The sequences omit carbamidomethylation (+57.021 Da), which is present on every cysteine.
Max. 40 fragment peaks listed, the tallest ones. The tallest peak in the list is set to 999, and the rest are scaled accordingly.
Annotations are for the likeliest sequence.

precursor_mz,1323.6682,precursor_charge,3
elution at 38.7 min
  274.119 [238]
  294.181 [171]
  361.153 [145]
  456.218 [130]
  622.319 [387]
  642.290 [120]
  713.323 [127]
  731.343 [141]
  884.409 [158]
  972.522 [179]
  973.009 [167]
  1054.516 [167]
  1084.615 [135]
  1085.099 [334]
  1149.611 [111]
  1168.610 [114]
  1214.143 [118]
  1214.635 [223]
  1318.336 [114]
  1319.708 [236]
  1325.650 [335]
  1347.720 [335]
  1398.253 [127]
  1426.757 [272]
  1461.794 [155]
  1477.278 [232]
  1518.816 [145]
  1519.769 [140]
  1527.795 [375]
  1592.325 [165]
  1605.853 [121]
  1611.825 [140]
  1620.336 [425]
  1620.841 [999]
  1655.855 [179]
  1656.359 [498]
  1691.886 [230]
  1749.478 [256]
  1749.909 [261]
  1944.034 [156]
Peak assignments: 294.181 = y2 +FK | 622.319 = y6 | 884.409 = y8 +FD | 1054.516 = y10 +AV | 274.119 = b2 +SW | 361.153 = b3 +S | 731.343 = b7 | 1149.611 = y11-H2O | 456.218 = b4-H2O | 642.290 = b6-H2O | 713.323 = b7-H2O
Rank 1: SWSLDAAGQTTGTGPIEEPKPQLSGPPVIAVFDGGVDFK, probability 0.60

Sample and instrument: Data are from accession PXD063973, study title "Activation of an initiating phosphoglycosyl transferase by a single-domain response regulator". The sample was taken from Myxococcus xanthus DK 1622. Recorded for this sample: strain: DK1622 background; material: cells. The proteins had been digested by trypsin. The peptide ions were fragmented by HCD; the mass spectrometer was Orbitrap Exploris 480.